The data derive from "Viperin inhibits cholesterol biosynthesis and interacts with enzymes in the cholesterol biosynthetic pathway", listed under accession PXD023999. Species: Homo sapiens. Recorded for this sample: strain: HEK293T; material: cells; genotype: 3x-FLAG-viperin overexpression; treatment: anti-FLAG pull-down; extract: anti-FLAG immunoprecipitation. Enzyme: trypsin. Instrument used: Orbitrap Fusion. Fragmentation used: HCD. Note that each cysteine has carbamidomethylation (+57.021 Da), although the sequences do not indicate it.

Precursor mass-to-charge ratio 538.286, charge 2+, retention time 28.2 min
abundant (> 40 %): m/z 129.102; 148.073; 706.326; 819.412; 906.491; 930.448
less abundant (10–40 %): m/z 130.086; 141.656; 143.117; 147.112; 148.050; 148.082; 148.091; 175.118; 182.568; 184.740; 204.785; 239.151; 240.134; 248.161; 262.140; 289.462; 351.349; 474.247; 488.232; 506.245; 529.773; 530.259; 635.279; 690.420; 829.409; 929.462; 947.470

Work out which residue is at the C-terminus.
Lysine, written K.

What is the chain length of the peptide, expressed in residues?
9 residues.

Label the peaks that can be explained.
147.112 [y1 +K] | 248.161 [y2 +T] | 506.245 [y4 +EE] | 706.326 [y6 +AE] | 819.412 [y7 +L] | 947.470 [y8 +Q] | 929.462 [b8] | 129.102 [y1-H2O] | 130.086 [y1-NH3] | 488.232 [y4-H2O] | 930.448 [y8-NH3] | 239.151 [b2-H2O] | 240.134 [b2-NH3] | 529.773 [prec-NH3 2+]

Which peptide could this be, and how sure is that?
  KQLAEEETK [very high, 99%]

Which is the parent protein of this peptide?
E3 ubiquitin-protein ligase HUWE1 (HUWE1, Q7Z6Z7), residues 2695 to 2703.

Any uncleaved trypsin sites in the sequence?
1, after K1.

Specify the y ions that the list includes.
y1, y2, y4, y6, y7 and y8.

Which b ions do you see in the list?
b8.